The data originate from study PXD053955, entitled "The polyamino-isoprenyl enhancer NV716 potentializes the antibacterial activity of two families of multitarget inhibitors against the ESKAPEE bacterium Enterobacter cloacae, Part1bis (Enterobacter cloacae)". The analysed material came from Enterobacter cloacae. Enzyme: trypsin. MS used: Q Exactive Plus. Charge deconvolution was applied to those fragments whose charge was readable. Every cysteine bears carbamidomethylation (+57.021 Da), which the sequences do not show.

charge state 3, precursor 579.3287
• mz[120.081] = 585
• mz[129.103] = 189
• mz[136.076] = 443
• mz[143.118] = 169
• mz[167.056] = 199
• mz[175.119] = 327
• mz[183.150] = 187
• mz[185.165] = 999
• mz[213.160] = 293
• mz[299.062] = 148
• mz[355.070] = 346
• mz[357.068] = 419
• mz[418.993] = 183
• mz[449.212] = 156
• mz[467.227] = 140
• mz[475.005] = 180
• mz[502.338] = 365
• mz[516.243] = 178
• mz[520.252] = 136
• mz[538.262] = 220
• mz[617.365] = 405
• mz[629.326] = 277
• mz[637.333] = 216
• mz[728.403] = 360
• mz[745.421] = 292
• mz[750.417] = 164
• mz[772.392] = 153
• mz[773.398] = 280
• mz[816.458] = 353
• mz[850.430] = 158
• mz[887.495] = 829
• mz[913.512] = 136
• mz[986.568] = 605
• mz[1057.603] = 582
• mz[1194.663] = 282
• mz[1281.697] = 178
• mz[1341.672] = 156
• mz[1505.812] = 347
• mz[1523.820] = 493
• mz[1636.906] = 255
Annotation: 175.12: y1+, 502.34: y4+, 617.37: y5+, 745.42: y6+, 816.46: y7+, 887.50: y8+, 986.57: y9+, 1057.60: y10+, 1194.66: y11+, 1281.70: y12+, 1523.82: y14+, 1636.91: y15+, 213.16: b2+, 750.42: b7+, 728.40: y6-NH3+, 1505.81: y14-H2O+, 185.17: a2+, 467.23: int. ELSH
Proposed sequence: VIELSHAVAAQDTLIR
Match probability: 99%
Alternatives: n/a
Mods: none
Molecular formula: C76H130N22O24
Precursor error: +0.8 ppm
Matched intensity: 59%
Bond coverage: 12 of 15
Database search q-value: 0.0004
From protein: Esterase (ypfH, A0A7H8UEM8)
Neutral mass: 1734.964 Da
Residues the ladder does not order: E3-L4, T13-I15